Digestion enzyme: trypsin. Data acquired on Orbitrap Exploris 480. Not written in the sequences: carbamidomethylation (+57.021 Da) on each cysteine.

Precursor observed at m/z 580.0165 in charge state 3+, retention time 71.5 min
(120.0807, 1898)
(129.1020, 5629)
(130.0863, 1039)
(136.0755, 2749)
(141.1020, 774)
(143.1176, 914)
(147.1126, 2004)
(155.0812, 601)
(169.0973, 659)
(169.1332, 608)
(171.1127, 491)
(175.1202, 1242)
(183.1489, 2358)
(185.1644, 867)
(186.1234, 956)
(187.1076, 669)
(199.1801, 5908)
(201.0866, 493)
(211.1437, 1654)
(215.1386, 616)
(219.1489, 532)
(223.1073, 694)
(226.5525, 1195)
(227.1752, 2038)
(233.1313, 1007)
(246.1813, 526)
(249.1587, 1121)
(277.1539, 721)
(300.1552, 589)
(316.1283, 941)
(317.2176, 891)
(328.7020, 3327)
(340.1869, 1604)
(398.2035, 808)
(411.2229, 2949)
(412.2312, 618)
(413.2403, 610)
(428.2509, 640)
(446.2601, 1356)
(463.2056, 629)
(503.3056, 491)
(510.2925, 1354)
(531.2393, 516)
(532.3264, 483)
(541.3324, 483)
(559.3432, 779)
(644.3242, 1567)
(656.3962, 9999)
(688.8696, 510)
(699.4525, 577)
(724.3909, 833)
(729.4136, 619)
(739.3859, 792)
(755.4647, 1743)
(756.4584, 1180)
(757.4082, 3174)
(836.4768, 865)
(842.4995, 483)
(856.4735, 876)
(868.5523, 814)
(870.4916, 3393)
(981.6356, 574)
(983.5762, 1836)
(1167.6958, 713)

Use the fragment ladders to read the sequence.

The precursor ion (m/z 580.0165, charge 3+) has a neutral mass of 1737.028 Da.

We read the y series from the C-terminus, starting from water plus a proton (19.018):
y1 147.1126: +128.0948 = K
y2 246.1813: +99.0687 = V
y3 317.2176: +71.0363 = A
y4 446.2601: +129.0425 = E
y5 559.3432: +113.0831 = L/I
y6 656.3962: +97.0530 = P
y7 755.4647: +99.0685 = V
y8 868.5523: +113.0876 = L/I
y9 981.6356: +113.0833 = L/I
y? 1167.6958: +186.0602 = a gap consistent with W, or A + D, or E + G
Remaining mass between the last y ion and MH+: 570.34 = an unread stretch

Starting from a proton (1.007), the b series reads from the N-terminus:
b2 227.1752: +226.1679 = maybe L/I + L/I
b? 757.4082: +530.2330 = an unread stretch
b? 870.4916: +113.0834 = L/I
b? 983.5762: +113.0846 = L/I

From b 227.1752, y 1167.6958 and the neutral mass: 344.17 = an unread stretch

So far the sequence reads {226.1679}{344.17}{186.0602}LLVPLEAVK, with masses in place of the unread parts. L = Leu or Ile.

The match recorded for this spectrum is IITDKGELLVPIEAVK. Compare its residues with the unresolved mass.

Gap 226.1679 -> II (226.168)
Gap 344.17 -> TDK (344.170)
Gap 186.0602 -> GE (186.064)
Peptide mass: 1737.029 Da (calculated).

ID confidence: 0.99
Fragment annotation: 147.1126 = y1, 246.1813 = y2, 317.2176 = y3, 446.2601 = y4, 559.3432 = y5, 656.3962 = y6, 328.7020 = y6 2+, 755.4647 = y7, 868.5523 = y8, 981.6356 = y9, 1167.6958 = y11, 227.1752 = b2, 757.4082 = b7, 870.4916 = b8, 983.5762 = b9, 129.1020 = y1-H2O, 130.0863 = y1-NH3, 428.2509 = y4-H2O, 541.3324 = y5-H2O, 199.1801 = a2, 729.4136 = a7, 842.4995 = a8, 143.1176 = int. AV-CO, 171.1127 = int. AV, 183.1489 = int. PI-CO, 186.1234 = int. KG, 201.0866 = int. EA, 211.1437 = int. PI, 215.1386 = int. IT, 300.1552 = int. GEL, 340.1869 = int. PIE, 411.2229 = int. PIEA, 413.2403 = int. GELL, 510.2925 = int. PIEAV